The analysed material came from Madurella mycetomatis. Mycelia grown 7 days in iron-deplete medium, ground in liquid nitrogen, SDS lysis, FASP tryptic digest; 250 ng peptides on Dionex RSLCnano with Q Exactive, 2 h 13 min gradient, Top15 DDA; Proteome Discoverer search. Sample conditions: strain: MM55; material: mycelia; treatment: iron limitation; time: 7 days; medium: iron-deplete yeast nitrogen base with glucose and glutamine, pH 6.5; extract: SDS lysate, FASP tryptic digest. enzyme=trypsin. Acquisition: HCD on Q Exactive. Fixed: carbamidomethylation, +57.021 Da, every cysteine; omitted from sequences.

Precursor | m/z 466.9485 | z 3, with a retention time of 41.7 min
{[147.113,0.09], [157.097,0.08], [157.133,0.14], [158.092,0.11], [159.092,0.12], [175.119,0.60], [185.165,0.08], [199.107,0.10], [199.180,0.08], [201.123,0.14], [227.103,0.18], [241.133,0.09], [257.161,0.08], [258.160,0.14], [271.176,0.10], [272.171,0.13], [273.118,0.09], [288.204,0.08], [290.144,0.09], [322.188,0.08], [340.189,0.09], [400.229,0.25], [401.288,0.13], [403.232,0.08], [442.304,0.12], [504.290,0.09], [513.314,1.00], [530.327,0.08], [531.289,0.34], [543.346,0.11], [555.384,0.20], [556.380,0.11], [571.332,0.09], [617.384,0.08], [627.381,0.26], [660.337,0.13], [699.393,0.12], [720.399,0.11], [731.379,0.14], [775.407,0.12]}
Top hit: KTIVIIAEGALDR (99%)
Molecular formula: C62H111N17O19
Matched intensity: 30%
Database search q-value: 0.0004
Protein's organism: Madurella mycetomatis
Observed mass: 1397.824 Da
Matched peaks:
m/z 175.12: y1
m/z 531.29: y5
m/z 555.38: b5
m/z 731.38: y7
m/z 660.34: y6
m/z 442.30: b4
m/z 158.09: y1-NH3
m/z 273.12: y2-NH3
m/z 290.14: y2
m/z 403.23: y3